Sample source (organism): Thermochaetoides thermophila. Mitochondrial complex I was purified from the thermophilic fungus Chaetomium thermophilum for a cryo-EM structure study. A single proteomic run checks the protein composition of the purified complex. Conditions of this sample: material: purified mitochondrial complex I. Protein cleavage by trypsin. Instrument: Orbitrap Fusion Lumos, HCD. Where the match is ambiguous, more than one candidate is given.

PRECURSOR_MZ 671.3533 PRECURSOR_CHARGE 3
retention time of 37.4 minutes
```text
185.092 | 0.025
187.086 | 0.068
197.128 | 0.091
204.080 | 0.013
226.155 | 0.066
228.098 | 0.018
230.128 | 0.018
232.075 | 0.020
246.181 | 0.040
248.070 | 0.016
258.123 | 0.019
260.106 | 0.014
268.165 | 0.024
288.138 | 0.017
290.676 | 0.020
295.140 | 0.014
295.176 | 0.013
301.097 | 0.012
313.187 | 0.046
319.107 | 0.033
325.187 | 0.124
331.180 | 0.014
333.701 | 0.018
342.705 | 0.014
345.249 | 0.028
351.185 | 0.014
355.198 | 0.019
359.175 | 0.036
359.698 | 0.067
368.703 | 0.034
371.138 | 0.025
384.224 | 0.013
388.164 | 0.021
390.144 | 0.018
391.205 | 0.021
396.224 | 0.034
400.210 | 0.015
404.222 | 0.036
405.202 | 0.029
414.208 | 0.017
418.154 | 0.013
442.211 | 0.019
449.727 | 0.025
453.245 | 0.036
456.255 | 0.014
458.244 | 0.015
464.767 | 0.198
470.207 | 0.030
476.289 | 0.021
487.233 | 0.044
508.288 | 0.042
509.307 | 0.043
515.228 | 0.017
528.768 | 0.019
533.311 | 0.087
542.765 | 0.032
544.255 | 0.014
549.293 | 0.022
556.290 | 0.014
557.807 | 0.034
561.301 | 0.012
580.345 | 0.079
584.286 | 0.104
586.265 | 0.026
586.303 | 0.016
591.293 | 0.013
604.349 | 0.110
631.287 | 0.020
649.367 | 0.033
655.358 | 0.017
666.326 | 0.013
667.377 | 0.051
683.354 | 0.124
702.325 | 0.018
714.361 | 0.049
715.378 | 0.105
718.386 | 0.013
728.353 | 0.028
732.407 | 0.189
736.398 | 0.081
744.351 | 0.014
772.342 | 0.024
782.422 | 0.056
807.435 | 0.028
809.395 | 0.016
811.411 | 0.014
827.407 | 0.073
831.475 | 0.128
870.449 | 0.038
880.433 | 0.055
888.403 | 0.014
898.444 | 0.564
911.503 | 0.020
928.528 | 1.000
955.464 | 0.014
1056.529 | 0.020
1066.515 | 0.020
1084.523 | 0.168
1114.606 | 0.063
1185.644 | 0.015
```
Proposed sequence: SPKPVASC[+57.0215]AWPVQAGMVVK
Confidence in the match: 99%
Alternative assignments: none found
Theoretical neutral mass: 2011.0383 Da
Mass error: -0.1 ppm
Intensity explained: 79%
Bond coverage: 15 of 18
Protein match: NADH-ubiquinone oxidoreductase 78 kDa subunit, mitochondrial (CTHT_0005960, G0RYA1)
Location: 95-113
Protein's organism: Chaetomium thermophilum
Precursor neutral mass: 2011.038 Da
Peak assignments:
y2	246.18
y3	345.25
y4	476.29
y5	533.31
y6	604.35
y7	732.41
y8	831.48
y9	928.53
y9++	464.77
y10	1114.61
y10++	557.81
y11	1185.64
b2	185.09
b3	313.19
b5	509.31
b6	580.35
b6++	290.68
b7	667.38
b8	827.41
b8++	414.21
b9	898.44
b9++	449.73
b10	1084.52
b10++	542.77
b11++	591.29
y7-NH3	715.38
y9-NH3	911.50
y9-NH3++	456.26
y10-NH3++	549.29
b3-H2O	295.18
b7-H2O	649.37
b7-H2O++	325.19
b8-H2O	809.40
b8-H2O++	405.20
b9-H2O	880.43
b10-H2O	1066.52
a9	870.45
a10	1056.53
internal PV	197.13
internal C[+57.0215]A-CO	204.08
internal PK	226.16
internal AW-CO	230.13
internal C[+57.0215]A	232.08
internal SC[+57.0215]	248.07
internal AW	258.12
internal AGM	260.11
internal PVA	268.17
internal GMV	288.14
internal ASC[+57.0215]-H2O	301.10
internal ASC[+57.0215]	319.11
internal PVAS	355.20
internal AGMV	359.18
internal QAGM	388.16
internal ASC[+57.0215]A	390.14
internal PVQA	396.22
internal C[+57.0215]AW	418.15
internal PVQAG	453.25
internal PVASC[+57.0215]	515.23
internal PVQAGM	584.29
internal PVASC[+57.0215]A	586.27